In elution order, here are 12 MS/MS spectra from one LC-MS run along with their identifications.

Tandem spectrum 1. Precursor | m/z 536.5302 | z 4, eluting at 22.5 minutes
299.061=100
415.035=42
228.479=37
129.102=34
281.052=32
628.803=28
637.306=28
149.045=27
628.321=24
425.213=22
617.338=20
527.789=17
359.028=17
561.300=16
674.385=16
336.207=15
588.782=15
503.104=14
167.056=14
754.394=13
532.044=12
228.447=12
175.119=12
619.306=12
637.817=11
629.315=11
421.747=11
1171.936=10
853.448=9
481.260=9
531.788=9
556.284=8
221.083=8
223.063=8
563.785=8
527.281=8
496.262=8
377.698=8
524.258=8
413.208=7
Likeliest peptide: KWKPSSGVPSTSDDSRRPR (0.90)
Mass error: -0.6 ppm
Neutral mass: 2142.092 Da
Residues whose order the peaks leave open: K1-V8, T11-D14, S15-P18
Annotation:
628.803 y11-NH3++
425.213 y11+++
527.789 b10++
336.207 y5++
588.782 y10++
754.394 b7-NH3
175.119 y1
853.448 b8-NH3
377.698 b7-NH3++

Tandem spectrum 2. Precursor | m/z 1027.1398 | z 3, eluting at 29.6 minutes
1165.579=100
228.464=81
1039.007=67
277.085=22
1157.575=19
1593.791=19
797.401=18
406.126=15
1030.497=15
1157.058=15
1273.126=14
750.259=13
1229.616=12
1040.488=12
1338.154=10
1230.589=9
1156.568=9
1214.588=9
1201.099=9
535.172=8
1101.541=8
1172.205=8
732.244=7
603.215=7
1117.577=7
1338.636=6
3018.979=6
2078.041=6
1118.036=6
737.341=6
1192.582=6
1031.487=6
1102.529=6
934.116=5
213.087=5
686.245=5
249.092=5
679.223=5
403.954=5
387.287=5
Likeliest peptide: M(+15.99)EEESGAPGVPSGNGAPGPKGEGERPAQNEK (0.90)
Mass error: +0.9 ppm
Neutral mass: 3078.398 Da
Residues whose order the peaks leave open: M1-E2, P8-V10, P11-A16, P17-K20, G21-K31
Annotation:
1165.579 y24++
1039.007 y21++
277.085 b2
1593.791 y15
797.401 y15++
406.126 b3
1030.497 y21-NH3++
1157.058 y24-NH3++
1273.126 y27++
750.259 b7
1229.616 y26++
1156.568 y24-H2O++
1214.588 y11
1201.099 y25++
535.172 b4
732.244 b7-H2O
1192.582 y25-NH3++
213.087 b2-CH4SO
249.092 a2
679.223 b6

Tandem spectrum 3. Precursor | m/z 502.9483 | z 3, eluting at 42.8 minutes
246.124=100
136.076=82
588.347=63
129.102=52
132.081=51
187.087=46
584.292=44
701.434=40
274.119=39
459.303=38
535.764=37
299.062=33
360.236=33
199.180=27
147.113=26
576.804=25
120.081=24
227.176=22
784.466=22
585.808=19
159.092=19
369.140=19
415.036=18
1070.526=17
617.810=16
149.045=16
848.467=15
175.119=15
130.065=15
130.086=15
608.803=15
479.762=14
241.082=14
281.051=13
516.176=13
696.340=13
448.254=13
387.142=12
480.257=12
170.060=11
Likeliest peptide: LLLPPGTDGGKEGPR (0.90)
Mass error: +1.9 ppm
Neutral mass: 1505.823 Da
Residues whose order the peaks leave open: P5-P14
Annotation:
584.292 y12++
535.764 y11++
199.180 a2
227.176 b2
1070.526 y11
175.119 y1
Likely also present: SWEEQM(+15.99)IEVGRK (3+, m/z 503.24): y1 147.113, b2 274.119, y3 360.236, y4 459.303, y5 588.347, y6 701.434, y7 848.467

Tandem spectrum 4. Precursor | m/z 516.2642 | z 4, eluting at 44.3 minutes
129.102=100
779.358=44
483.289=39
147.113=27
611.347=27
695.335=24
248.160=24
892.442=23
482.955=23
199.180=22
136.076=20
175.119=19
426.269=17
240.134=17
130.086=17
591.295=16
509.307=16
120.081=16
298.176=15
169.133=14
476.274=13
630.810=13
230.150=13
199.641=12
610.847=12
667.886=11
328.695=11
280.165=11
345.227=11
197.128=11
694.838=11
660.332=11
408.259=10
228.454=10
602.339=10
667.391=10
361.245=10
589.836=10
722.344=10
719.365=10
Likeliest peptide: KTPVTEQEEKLGMDDLTK (0.99)
Mass error: -1.1 ppm
Neutral mass: 2061.028 Da
Residues whose order the peaks leave open: K1-T2, P3-V4, T5-K10
Annotation:
129.102 y1-H2O
779.358 y7
147.113 y1
695.335 y12-NH3++
248.160 y2
892.442 y8
426.269 b4
130.086 y1-NH3
591.295 y5
509.307 b5-H2O
298.176 internal TPV
476.274 y4
630.810 y11-H2O++
230.150 b2
280.165 internal TPV-H2O
694.838 y12-H2O++
408.259 b4-H2O
361.245 y3
722.344 y6

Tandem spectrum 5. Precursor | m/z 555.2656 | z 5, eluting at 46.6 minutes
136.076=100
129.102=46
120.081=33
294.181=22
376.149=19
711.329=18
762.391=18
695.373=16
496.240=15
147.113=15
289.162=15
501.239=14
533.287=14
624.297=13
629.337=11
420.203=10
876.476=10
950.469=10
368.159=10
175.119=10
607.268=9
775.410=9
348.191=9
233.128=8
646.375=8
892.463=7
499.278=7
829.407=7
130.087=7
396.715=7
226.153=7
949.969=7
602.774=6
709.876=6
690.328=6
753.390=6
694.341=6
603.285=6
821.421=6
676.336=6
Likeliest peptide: KPKDPEPPEKEFTPYDYSQSDFK (0.99)
Mass error: -1.8 ppm
Neutral mass: 2771.292 Da
Residues whose order the peaks leave open: K1-P2, K3-E6, P8-T13, P14-D16, S20-D21
Annotation:
136.076 Imm-Y
129.102 y1-H2O
120.081 Imm-F
294.181 y2
376.149 internal PYD
711.329 y6
762.391 b13++
695.373 b6
496.240 y4
147.113 y1
624.297 y5
950.469 b16++ isotope
607.268 y5-NH3
348.191 b6++
130.087 y1-NH3
396.715 b7++
226.153 b2
949.969 b16++
753.390 b13-H2O++

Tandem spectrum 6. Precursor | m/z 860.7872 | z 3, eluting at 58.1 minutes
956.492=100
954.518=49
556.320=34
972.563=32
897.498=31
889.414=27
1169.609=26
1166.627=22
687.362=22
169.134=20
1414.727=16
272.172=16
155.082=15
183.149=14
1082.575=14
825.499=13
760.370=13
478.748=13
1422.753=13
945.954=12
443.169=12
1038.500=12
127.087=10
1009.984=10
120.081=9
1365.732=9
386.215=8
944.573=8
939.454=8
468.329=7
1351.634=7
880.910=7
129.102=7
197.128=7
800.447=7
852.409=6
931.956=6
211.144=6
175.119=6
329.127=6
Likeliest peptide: RVLVTQQFPCQNPLPVNSGQAQR (0.90)
Mass error: +0.3 ppm
Neutral mass: 2579.340 Da
Residues whose order the peaks leave open: R1-V4, T5-Q7, P9-N12, P13-L14, P15-V16, N17-Q22
Annotation:
956.492 y9
972.563 b8
1166.627 y11
1414.727 b12
825.499 b7
760.370 y7
478.748 y9++
443.169 internal PCQN
120.081 b2-NH3++
944.573 a8
468.329 b4
175.119 y1
329.127 internal PCQ
Likely also present: GMQGPPHPHGIQGGPGSQGIQGPVSQGPLMGLNPR (4+, m/z 860.93): y2 272.172, y3 386.215, y5 556.320, y6 687.362, y7 800.447, y8 897.498, y9 954.518, y10 1082.575, y11 1169.609, b14 1351.634, y13 1365.732, y14 1422.753

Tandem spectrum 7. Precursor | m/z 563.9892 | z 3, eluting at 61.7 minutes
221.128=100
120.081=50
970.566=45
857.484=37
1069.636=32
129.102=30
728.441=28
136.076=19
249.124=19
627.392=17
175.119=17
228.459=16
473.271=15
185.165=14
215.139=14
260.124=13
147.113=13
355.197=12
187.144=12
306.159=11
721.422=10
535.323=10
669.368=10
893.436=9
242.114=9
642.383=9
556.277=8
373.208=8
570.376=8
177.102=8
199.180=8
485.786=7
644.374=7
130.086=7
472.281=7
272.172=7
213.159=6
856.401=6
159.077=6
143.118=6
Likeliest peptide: TFSATIVIETGPLKGR (0.99)
Mass error: -0.2 ppm
Neutral mass: 1688.946 Da
Residues whose order the peaks leave open: T1-F2, S3-A4, T5-I6, P12-G15
Annotation:
221.128 a2
120.081 Imm-F
970.566 y9
857.484 y8
1069.636 y10
728.441 y7
249.124 b2
627.392 y6
175.119 y1
185.165 internal IV-CO
215.139 internal TI
260.124 internal SAT
187.144 internal TI-CO
721.422 y14++
535.323 y10++
242.114 internal SAT-H2O
642.383 y12++
373.208 internal SATI
570.376 y5
485.786 y9++
213.159 internal IV
159.077 internal SA

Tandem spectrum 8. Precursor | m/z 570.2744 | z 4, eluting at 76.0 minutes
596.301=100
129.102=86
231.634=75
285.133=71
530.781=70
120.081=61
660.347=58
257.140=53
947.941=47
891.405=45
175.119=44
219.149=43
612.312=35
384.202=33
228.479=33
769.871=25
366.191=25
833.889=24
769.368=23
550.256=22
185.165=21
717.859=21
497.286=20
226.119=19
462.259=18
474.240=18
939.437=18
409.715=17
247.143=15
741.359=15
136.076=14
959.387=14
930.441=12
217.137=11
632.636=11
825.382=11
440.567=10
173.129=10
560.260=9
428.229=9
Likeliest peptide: HFVLDECDKMLEQLDMRR (0.99)
Mass error: -0.8 ppm
Neutral mass: 2277.068 Da
Residues whose order the peaks leave open: H1-F2, Q13-D15, M16-R17
Annotation:
596.301 y9++
231.634 y3++
285.133 b2
530.781 y8++
120.081 Imm-F
660.347 y10++
257.140 a2
947.941 y15++
891.405 y14++
175.119 y1
219.149 internal FV-CO
612.312 b5
384.202 b3
769.871 y12++ isotope
366.191 b3-H2O
833.889 y13++
769.368 y12++
717.859 y11++
497.286 b4
462.259 y3
474.240 y7++
939.437 y15-NH3++
409.715 y6++
247.143 internal FV
741.359 b6
959.387 b8
930.441 y7-NH3
825.382 y13-NH3++
440.567 y10+++
560.260 y4-NH3

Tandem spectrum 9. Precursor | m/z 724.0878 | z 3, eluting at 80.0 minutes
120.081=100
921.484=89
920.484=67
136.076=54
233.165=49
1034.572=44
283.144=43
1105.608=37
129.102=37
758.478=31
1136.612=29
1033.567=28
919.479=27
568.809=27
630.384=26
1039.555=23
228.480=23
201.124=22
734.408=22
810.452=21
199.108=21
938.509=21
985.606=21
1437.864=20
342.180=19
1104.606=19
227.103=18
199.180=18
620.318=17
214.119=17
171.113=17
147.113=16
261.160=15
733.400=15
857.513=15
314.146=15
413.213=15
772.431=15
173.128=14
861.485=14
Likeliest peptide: FLSLASNPELLNLPSSVIKK (0.90)
Mass error: +0.3 ppm
Neutral mass: 2169.242 Da
Residues whose order the peaks leave open: F1-L2, S3-N7, P8-L11, N12-L13, P14-K19
Annotation:
120.081 Imm-F
233.165 a2
129.102 y1-H2O
758.478 y7
985.606 y9
1437.864 y13
147.113 y1
261.160 b2
Likely also present: VNQAIWLLCTGAR (2+, m/z 722.89): b2 214.119, b3 342.180, b4 413.213, y6 620.318, y7 733.400, y8 919.479

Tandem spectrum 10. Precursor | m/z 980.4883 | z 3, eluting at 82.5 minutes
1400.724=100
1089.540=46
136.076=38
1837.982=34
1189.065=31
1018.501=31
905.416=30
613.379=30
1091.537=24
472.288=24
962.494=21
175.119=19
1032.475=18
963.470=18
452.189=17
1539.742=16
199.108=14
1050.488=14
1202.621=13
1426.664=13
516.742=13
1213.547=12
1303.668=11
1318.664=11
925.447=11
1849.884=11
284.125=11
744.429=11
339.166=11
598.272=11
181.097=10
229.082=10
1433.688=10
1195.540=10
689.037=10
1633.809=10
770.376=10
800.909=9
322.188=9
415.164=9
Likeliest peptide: ADHQPLTEASYVNLPTIALCNTDSPLR (0.99)
Mass error: -2.2 ppm
Neutral mass: 2938.443 Da
Residues whose order the peaks leave open: A1-Q4, P5-S10, V12-N13, C20-D23, S24-L26
Annotation:
1400.724 y13
1089.540 y10
136.076 Imm-Y
1018.501 y9
905.416 y8
472.288 y4
175.119 y1
1032.475 b10-H2O
452.189 b4
1539.742 b14
199.108 internal PT
1050.488 b10
1202.621 y11
1426.664 b13
516.742 b10-H2O++
1213.547 b11
1303.668 y12
598.272 b11-H2O++
181.097 internal PT-H2O
1195.540 b11-H2O
770.376 b14++
Likely also present: ALHGEATNSM(+15.99)ASDNQPEGMISESLDNLESMMPNKVR (4+, m/z 980.70): b3 322.188, y5 613.379, y8 962.494, y9 1091.537, y11 1318.664, y12 1433.688, y14 1633.809, y16 1849.884

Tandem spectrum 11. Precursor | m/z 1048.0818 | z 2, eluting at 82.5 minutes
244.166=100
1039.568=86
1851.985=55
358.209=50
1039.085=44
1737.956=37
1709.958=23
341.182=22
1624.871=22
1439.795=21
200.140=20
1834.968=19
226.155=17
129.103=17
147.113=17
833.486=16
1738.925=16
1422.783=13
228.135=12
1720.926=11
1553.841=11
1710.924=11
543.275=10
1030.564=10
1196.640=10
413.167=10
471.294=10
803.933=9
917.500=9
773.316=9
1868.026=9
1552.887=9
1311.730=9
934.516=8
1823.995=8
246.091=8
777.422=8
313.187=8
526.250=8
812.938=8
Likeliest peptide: QVSDLISVLREANQAINPK (0.99)
Mass error: +2.7 ppm
Neutral mass: 2094.149 Da
Residues whose order the peaks leave open: Q1-V2, S3-D4, S7-A12, N13-Q14
Annotation:
244.166 y2
1039.568 precursor-NH3++
1851.985 b17
358.209 y3
1039.085 precursor-H2O++
1737.956 b16
1709.958 a16
341.182 y3-NH3
1624.871 b15
1439.795 y13
200.140 a2
1834.968 b17-NH3
226.155 y2-H2O
129.103 y1-H2O
147.113 y1
833.486 y15++
1422.783 y13-NH3
228.135 b2
1720.926 b16-NH3
1553.841 b14
543.275 b5
413.167 b4-NH3
471.294 y4
803.933 b15-H2O++
917.500 b17-H2O++
1868.026 y17
1552.887 y14
1311.730 b12
934.516 y17++
1823.995 a17
777.422 b14++
313.187 internal QAI
526.250 b5-NH3
812.938 b15++

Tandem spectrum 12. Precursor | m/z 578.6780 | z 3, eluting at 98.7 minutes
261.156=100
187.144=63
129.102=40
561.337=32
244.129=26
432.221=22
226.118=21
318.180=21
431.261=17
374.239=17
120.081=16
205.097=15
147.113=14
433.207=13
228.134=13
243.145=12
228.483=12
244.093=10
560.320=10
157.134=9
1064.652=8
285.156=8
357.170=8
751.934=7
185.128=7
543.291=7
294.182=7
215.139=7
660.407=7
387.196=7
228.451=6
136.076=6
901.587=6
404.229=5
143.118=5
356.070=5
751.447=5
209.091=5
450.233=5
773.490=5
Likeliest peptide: TLQDIVYKLVPGLFK (0.99)
Mass error: -0.3 ppm
Neutral mass: 1733.012 Da
Residues whose order the peaks leave open: T1-L2, Q3-V6, P11-L13
Annotation:
187.144 a2
129.102 y1-H2O
561.337 y5
318.180 internal GLF
120.081 Imm-F
147.113 y1
1064.652 y9
751.934 y13-NH3++
294.182 y2
215.139 b2
660.407 y6
136.076 Imm-Y
901.587 y8
751.447 y13-H2O++
773.490 y7

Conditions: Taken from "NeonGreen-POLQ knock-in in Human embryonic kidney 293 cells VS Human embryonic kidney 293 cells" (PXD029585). Derived from Homo sapiens. The sample: strain: HEK-293T; material: nuclear extract; extract: mNeonGreen-Trap immunoprecipitation. The proteins were cleaved with trypsin. MS/MS on Orbitrap Exploris 480, fragmentation by HCD.